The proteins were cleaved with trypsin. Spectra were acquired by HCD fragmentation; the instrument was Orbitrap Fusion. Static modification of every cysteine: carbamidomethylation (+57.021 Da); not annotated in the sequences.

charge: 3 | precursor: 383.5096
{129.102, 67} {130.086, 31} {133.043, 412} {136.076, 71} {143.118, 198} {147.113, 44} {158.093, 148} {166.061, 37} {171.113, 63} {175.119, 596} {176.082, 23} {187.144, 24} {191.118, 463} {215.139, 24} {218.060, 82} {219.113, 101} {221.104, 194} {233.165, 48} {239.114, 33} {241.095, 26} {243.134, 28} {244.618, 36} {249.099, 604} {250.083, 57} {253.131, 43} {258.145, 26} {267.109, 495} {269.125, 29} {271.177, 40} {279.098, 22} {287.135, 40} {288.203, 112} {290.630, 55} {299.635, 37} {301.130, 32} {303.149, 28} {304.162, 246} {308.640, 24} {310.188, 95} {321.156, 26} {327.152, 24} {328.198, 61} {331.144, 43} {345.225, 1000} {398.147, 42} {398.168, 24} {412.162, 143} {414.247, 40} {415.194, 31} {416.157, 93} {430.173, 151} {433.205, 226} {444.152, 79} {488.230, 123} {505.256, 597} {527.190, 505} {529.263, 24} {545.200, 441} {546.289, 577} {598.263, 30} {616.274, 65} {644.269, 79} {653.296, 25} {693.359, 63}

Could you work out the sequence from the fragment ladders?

In neutral form, the 3+ precursor at m/z 383.5096 has a mass of 1147.507 Da.

y ions read from the C-terminal end; the starting point is water plus a proton (19.018):
y1 175.119: +156.101 = R
y2 288.203: +113.084 = L/I
y3 345.225: +57.022 = G
y4 505.256: +160.031 = C(+57.02)
Last y ion to MH+: 643.26 = a gap of unknown composition

b ladder as read from the N-terminus, with a proton (1.007) as the base:
b2 267.109: +266.102 = a gap that could be E + H
b3 430.173: +163.064 = Y
b4 545.200: +115.027 = D
b5 644.269: +99.069 = V

Result: <gap 266.102>YDVCGLR, incomplete where a mass is shown. Mass does not tell L from I, so L stands for either.

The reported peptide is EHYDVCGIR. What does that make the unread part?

EH weighs 266.102, for the gap of 266.102.
Total: 1147.508 Da calculated, 1147.507 Da from the precursor.

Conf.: 0.99
Peaks accounted for: immonium C(cam) (133.043), immonium Y (136.076), int. GI-CO (143.118), y1-NH3 (158.093), int. GI (171.113), y1 (175.119), int. CG (218.060), a2 (239.114), y4-NH3++ (244.618), b2-H2O (249.099), y4++ (253.131), b2 (267.109), y2-NH3 (271.177), int. YD (279.098), y2 (288.203), int. HY (301.130), y3-NH3 (328.198), int. CGI (331.144), y3 (345.225), b3-H2O (412.162), int. HYD (416.157), b3 (430.173), y4-NH3 (488.230), y4 (505.256), b4-H2O (527.190), b4 (545.200), a5 (616.274), b5 (644.269)